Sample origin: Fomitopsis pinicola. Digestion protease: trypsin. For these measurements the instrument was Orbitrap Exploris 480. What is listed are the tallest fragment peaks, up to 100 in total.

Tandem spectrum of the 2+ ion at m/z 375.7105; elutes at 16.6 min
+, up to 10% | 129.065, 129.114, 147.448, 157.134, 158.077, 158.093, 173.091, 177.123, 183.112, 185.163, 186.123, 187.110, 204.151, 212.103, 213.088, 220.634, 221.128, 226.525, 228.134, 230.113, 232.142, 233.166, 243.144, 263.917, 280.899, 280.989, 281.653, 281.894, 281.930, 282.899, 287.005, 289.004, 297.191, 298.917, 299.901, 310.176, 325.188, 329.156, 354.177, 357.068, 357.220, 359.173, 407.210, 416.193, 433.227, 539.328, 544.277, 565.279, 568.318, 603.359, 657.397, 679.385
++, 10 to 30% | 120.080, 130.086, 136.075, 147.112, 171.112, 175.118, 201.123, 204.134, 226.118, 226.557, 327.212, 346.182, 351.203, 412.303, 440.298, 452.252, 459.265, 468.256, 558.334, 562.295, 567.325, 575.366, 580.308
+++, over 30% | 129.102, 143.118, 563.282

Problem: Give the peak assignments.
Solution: 120.080 is immonium F; 129.102 is y1-18; 130.086 is y1-17; 143.118 is a2; 147.112 is y1; 171.112 is b2; 186.123 is y2-18; 187.110 is y2-17; 204.134 is y2; 281.653 is y5-18^2; 351.203 is y3; 452.252 is y4; 562.295 is y5-18; 563.282 is y5-17; 580.308 is y5; 679.385 is y6

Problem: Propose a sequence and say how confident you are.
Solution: AVQTFGK [very strong, 99%]

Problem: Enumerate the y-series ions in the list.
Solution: y1, y2, y3, y4, y5 and y6.

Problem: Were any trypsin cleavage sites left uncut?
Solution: Zero missed sites.

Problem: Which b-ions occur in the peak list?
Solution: b2.